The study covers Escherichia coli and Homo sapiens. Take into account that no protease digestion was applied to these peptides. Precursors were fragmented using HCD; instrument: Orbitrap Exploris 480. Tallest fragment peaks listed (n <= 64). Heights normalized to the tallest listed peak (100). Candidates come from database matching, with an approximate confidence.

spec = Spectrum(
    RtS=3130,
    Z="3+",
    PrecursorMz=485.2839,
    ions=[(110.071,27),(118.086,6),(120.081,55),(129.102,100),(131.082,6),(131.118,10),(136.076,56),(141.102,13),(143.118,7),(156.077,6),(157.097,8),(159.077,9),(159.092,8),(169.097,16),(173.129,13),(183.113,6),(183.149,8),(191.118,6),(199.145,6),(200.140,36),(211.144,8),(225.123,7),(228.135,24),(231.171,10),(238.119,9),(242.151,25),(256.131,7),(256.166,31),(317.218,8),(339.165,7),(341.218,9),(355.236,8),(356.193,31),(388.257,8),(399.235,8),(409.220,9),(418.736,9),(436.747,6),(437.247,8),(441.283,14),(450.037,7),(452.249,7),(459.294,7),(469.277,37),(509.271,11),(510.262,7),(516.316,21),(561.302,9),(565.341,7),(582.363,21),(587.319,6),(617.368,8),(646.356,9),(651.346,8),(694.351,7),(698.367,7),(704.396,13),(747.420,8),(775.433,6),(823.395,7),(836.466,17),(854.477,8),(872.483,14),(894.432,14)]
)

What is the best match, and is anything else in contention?
LQNIIPASTGAAKAV
Conf.: secure, 99%
Runners-up: none close

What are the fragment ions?
469.277 [b4], 356.193 [b3], 242.151 [b2], 582.363 [b5], 516.316 [y6], 441.283 [a4], 872.483 [y10], 704.396 [y8], 341.218 [internal-NII], 238.119 [internal-PAS-H2O], 317.218 [y3], 854.477 [y10-H2O], 617.368 [y7], 388.257 [y4], 565.341 [b5-NH3], 339.165 [b3-NH3], 256.131 [internal-PAS], 225.123 [b2-NH3], 459.294 [y5], 452.249 [b4-NH3], 118.086 [y1], 436.747 [y10 2+], 775.433 [y9]

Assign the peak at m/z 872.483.
The identity of the m/z 872.483 peak is y10: the last 10 residues (PASTGAAKAV), charge 1+.

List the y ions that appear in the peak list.
y1, y3, y4, y5, y6, y7, y8, y9 and y10.

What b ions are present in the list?
b2, b3, b4 and b5.